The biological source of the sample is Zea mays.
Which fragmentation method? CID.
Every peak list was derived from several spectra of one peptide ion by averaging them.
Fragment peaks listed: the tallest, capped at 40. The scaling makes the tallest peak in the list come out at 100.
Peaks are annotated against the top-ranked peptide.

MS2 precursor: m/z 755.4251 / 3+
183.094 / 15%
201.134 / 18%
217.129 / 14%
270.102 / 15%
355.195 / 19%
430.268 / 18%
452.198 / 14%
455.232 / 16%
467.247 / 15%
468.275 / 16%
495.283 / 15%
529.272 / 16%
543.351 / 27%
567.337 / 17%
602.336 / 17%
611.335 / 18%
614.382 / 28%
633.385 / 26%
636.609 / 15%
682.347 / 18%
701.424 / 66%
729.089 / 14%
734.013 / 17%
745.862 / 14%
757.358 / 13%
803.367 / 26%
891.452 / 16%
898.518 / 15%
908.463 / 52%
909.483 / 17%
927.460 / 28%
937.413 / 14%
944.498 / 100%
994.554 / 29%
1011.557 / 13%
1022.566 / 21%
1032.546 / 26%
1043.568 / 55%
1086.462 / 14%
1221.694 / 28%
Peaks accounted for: 430.268 -> y4, 543.351 -> y5 +L, 614.382 -> y6 +A, 701.424 -> y7 +S, 944.498 -> y9 +NE, 1043.568 -> y10 +V, 1032.546 -> y21^2, 355.195 -> b4, 468.275 -> b5 +L, 567.337 -> b6 +V, 994.554 -> b11, 1221.694 -> b13 +NI, 927.460 -> y9-17, 495.283 -> int. PGLVGA
Putative peptide: VTPGLVGADLANIVNESALLAAR
Estimated confidence: secure
Modifications: none | Monoisotopic mass: 2263.2536 Da